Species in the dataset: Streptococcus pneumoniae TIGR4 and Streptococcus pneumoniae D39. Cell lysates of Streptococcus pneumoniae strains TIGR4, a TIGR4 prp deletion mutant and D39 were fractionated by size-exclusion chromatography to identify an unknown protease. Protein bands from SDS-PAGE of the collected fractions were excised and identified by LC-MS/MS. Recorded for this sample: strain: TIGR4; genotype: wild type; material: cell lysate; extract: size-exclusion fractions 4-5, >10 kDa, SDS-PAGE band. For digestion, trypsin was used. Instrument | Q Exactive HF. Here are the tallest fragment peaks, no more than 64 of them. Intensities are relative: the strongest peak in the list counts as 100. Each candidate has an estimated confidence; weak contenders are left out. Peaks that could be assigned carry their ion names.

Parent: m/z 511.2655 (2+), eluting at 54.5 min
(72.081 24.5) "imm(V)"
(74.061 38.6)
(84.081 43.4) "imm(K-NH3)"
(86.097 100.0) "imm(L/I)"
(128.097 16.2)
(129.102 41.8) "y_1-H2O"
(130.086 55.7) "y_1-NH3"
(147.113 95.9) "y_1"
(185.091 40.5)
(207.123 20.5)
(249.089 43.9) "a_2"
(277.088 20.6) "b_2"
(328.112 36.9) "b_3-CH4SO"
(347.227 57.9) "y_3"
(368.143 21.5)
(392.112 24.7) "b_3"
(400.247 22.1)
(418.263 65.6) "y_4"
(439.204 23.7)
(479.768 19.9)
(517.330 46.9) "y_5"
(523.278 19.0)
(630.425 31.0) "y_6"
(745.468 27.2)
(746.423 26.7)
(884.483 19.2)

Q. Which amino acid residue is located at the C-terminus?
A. K, that is, lysine.

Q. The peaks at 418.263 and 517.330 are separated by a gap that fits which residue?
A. The residue mass of valine (V) is 99.068, which matches the gap of 99.067.

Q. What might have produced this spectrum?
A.
1. M(+15.99)EDIVASIK	almost certain

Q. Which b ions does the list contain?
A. b2 and b3.